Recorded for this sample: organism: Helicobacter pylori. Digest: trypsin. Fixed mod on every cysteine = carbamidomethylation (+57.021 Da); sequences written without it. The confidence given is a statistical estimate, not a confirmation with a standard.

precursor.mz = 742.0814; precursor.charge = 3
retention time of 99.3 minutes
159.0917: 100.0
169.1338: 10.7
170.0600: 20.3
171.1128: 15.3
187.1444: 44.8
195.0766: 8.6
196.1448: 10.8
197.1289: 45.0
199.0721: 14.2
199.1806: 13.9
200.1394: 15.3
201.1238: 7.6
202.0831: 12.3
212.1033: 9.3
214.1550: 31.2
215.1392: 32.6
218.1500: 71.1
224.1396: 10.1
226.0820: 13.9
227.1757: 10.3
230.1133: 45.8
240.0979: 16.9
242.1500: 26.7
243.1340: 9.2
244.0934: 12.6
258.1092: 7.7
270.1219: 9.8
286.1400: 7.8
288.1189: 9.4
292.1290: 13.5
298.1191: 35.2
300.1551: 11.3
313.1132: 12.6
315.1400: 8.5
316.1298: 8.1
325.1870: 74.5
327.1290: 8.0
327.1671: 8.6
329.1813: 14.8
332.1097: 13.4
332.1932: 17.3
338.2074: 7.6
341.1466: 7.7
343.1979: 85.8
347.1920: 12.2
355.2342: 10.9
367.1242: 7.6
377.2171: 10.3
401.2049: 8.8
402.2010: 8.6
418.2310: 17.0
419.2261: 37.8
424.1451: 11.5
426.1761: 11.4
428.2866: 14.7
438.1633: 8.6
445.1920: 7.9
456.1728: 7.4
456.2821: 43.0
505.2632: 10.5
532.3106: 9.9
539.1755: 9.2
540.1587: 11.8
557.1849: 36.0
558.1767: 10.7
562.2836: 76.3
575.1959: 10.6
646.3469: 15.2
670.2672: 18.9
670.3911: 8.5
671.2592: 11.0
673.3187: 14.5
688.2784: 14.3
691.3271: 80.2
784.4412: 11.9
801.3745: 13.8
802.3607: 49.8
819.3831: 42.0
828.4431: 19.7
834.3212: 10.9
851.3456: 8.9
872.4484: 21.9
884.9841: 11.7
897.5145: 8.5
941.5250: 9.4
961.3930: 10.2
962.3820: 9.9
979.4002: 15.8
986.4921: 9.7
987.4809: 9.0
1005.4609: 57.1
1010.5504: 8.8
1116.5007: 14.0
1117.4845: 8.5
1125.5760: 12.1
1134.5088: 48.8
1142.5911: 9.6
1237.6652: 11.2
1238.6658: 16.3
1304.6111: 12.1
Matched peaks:
- y2 +AK, 218.1500
- y3 +N, 332.1932
- y4 +S, 419.2261
- y5 +L, 532.3106
- y6 +N, 646.3469
- y8 +PE, 872.4484
- y9 +N, 986.4921
- y10 +R, 1142.5911
- y15++, 828.4431
- y16++ +I, 884.9841
- y17++ +L, 941.5250
- b2 +LT, 215.1392
- b3 +Q, 343.1979
- b4 +L, 456.2821
- y2-H2O, 200.1394
- y2-NH3, 201.1238
- y4-NH3, 402.2010
- y10-NH3, 1125.5760
- y11-H2O, 1237.6652
- b2-H2O, 197.1289
- b3-H2O, 325.1870
- a2, 187.1444
- a4, 428.2866
- GET internal, 288.1189
- IGE internal, 300.1551
- NPE internal, 341.1466
- QLI internal, 355.2342
- IGET internal, 401.2049
- y9 isotope, 987.4809
- y11-H2O isotope, 1238.6658
Possible peptides:
#1 LTQLIGETLIRNPENLSNAK - low, 50%
#2 LTQLIGETLLRNPENLSNAK - low, 50%
Observed mass: 2223.222 Da